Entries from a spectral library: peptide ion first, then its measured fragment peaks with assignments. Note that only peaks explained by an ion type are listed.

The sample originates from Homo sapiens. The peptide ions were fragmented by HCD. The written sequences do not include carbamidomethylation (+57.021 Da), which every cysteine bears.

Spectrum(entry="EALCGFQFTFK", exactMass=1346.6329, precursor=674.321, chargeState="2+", mzs=[147.113, 157.134, 173.092, 183.077, 185.129, 201.087, 246.127, 274.123, 294.181, 296.161, 314.171, 333.155, 395.228, 517.742, 542.295, 652.345, 653.336, 670.359, 817.425, 874.445, 1017.453, 1034.478, 1147.562], intensities=[13, 5, 25, 7, 5, 48, 5, 11, 14, 15, 6, 5, 19, 17, 16, 4, 7, 7, 20, 100, 6, 95, 24], assignment=["y(1)", "int(AL-28)", "a(2)", "b(2)-18", "int(AL)", "b(2)", "int(LC-28)", "int(LC)", "y(2)", "b(3)-18", "b(3)", "int(GFQ)", "y(3)", "y(8)^2", "y(4)", "y(5)-18", "y(5)-17", "y(5)", "y(6)", "y(7)", "y(8)-17", "y(8)", "y(9)"])
Probability correct: 0.99

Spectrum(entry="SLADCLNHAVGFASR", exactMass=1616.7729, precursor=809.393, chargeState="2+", mzs=[173.128, 175.119, 201.123, 262.151, 272.160, 333.188, 347.102, 387.186, 480.256, 537.279, 547.219, 607.790, 616.303, 636.346, 673.816, 700.822, 707.383, 709.335, 765.871, 766.378, 800.391, 800.883, 844.442, 883.409, 911.407, 958.486, 982.439, 1071.569, 1081.509, 1138.526, 1231.593, 1346.630, 1417.661], intensities=[55, 20, 53, 12, 13, 28, 11, 18, 14, 94, 14, 11, 51, 72, 33, 13, 100, 74, 9, 12, 19, 41, 88, 17, 28, 92, 34, 38, 25, 11, 30, 33, 30], assignment=["a(2)", "y(1)", "b(2)", "y(2)", "b(3)", "y(3)", "int(ADC)", "b(4)", "y(4)", "y(5)", "b(5)", "y(11)-17^2", "y(11)^2", "y(6)", "y(12)^2", "y(13)-17^2", "y(7)", "y(13)^2", "y(14)^2", "y(14)^2 iso1", "precursor-18^2", "precursor-17^2", "y(8)", "a(8)", "b(8)", "y(9)", "b(9)", "y(10)", "b(10)", "b(11)", "y(11)", "y(12)", "y(13)"])
Probability correct: 0.99